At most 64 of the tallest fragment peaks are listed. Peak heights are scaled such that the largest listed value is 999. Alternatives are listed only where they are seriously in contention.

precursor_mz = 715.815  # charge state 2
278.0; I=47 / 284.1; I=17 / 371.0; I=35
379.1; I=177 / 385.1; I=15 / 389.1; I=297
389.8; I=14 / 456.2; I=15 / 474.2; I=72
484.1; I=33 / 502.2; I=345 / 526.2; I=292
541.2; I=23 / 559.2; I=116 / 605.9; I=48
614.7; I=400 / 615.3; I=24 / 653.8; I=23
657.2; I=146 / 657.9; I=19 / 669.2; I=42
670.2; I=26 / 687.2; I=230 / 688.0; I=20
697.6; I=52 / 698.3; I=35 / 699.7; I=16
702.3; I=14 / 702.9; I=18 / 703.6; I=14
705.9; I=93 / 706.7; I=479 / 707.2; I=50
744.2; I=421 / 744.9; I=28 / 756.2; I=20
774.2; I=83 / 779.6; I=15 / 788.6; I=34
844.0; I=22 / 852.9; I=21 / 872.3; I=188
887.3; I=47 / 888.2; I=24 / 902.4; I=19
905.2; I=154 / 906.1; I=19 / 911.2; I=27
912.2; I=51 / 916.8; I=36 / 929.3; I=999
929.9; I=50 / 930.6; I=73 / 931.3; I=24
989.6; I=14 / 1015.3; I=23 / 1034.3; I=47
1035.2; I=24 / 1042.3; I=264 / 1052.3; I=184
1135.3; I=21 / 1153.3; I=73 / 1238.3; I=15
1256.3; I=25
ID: SDWLGQSMFTCR
Confidence: very high
PTMs: none
Formula: C61H91N17O19S2
Monoisotopic mass: 1429.6119 Da
Intensity explained: 85%
Bonds covered: 10 of 11
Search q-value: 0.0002
Precursor neutral mass: 1429.615 Da
Peptide ends: one end was not made by the enzyme
Stretches of unproven order: S1-D2
Ion assignments: 278.0 [y2], 379.1 [y3], 526.2 [y4], 657.2 [y5], 744.2 [y6], 872.3 [y7], 929.3 [y8], 1042.3 [y9], 614.7 [y10²⁺], 389.1 [b3], 502.2 [b4], 559.2 [b5], 687.2 [b6], 774.2 [b7], 905.2 [b8], 1052.3 [b9], 1153.3 [b10], 1256.3 [b11], 911.2 [y8-H2O], 912.2 [y8-NH3], 371.0 [b3-H2O], 484.1 [b4-H2O], 541.2 [b5-H2O], 669.2 [b6-H2O], 756.2 [b7-H2O], 887.3 [b8-H2O], 1034.3 [b9-H2O], 1135.3 [b10-H2O], 474.2 [a4], 706.7 [precursor-H2O²⁺], 906.1 [b8 13C]

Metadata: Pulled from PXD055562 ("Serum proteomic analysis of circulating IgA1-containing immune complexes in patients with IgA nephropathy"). The sample originates from Homo sapiens. For digestion, trypsin was used. Data acquired on LTQ Orbitrap Velos. Fragment tolerance: 0.5 m/z.